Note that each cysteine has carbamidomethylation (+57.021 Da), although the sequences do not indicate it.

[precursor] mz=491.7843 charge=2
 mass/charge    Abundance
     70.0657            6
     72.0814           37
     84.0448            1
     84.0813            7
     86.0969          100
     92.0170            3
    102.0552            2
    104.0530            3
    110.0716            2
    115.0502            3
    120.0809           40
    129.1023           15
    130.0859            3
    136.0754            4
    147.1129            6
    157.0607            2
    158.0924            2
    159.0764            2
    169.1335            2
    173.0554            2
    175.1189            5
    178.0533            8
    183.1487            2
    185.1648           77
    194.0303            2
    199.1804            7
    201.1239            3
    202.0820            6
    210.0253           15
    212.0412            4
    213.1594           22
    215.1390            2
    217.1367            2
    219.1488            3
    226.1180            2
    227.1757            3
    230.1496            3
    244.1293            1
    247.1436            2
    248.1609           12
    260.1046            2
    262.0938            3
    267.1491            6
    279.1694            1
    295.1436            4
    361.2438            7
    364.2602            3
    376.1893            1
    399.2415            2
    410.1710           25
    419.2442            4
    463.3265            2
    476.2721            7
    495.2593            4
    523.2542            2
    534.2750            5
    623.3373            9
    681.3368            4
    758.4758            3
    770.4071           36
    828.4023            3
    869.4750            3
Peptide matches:
* LVFFDITK - 99%
Molecular formula: C49H75N9O12; Precursor mass error: +0.5 ppm; Matched intensity: 77%; Bond coverage: 7 of 7; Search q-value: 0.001; Taxon: Nematostella vectensis; Termini: one end was not made by the enzyme; Residues the ladder does not order: none
Peak identities:
86.0969 → immonium L/I
185.1648 → a2
120.0809 → immonium F
72.0814 → immonium V
770.4071 → y6
410.1710 → internal FFD
213.1594 → b2
129.1023 → y1-H2O
248.1609 → y2
623.3373 → y5
361.2438 → y3
84.0813 → immonium K-NH3
476.2721 → y4
267.1491 → internal FF-CO
147.1129 → y1
295.1436 → internal FF
869.4750 → y7
219.1488 → internal VF-CO
230.1496 → y2-H2O
130.0859 → y1-NH3
215.1390 → internal IT
523.2542 → internal FFDI
247.1436 → internal VF
376.1893 → internal FDI

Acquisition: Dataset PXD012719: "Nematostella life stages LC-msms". This sample is of Nematostella vectensis origin. Digest: trypsin. Analysis was carried out on Q Exactive. Multiply charged fragments may be listed at their singly charged m/z, since the data were charge-deconvoluted.